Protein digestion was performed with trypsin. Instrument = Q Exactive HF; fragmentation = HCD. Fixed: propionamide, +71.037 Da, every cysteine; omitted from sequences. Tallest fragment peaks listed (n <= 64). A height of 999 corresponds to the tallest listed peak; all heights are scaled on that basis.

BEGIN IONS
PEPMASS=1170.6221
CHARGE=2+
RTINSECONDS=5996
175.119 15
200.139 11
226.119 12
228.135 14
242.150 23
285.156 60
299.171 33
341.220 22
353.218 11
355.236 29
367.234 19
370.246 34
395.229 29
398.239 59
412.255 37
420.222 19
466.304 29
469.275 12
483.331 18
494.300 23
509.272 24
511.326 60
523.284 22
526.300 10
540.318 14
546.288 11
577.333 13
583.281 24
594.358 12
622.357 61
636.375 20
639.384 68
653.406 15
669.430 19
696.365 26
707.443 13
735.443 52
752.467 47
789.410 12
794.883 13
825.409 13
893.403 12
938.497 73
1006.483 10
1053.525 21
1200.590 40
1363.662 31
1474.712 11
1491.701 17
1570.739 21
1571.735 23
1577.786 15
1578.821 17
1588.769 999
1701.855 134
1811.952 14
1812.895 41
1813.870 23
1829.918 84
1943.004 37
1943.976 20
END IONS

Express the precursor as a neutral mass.
The m/z less the proton mass (1.00728), all multiplied by 2, is 2339.230 Da.

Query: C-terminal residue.
Arginine (R).

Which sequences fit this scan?
VANLLQIPQYFDLEIYSTGR
Confidence in the match: almost certain
Other possibilities: none

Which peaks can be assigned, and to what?
y13 (1588.769); y14 (1701.855); y15 (1829.918); y8 (938.497); b6 (639.384); b6-NH3 (622.357); b3 (285.156); b5 (511.326); b4 (398.239); b7-NH3 (735.443); b7 (752.467); y15-NH3 (1812.895); y10 (1200.590); y16 (1943.004); internal ANLL (412.255); a4 (370.246); internal ANL (299.171); y11 (1363.662); internal LLQ (355.236); y6 (696.365); y5 (583.281); internal LQ (242.150); y13-NH3 (1571.735); b5-NH3 (494.300); internal NLL (341.220); y9 (1053.525); y13-H2O (1570.739); y4 (420.222); a5 (483.331); y12 (1491.701); y1 (175.119); internal NL (228.135); y13²⁺ (794.883); y7 (825.409); internal NLLQ (469.275); internal PQ (226.119); internal NL-CO (200.139)

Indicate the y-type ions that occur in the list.
y1, y4, y5, y6, y7, y8, y9, y10, y11, y12, y13, y14, y15 and y16.

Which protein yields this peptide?
Cohesin subunit SA-1 (STAG1, Q8WVM7), residues 589 to 608.

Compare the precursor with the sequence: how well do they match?
The computed m/z is 1170.6154; the error is therefore +5.8 ppm.

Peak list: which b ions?
b3, b4, b5, b6 and b7.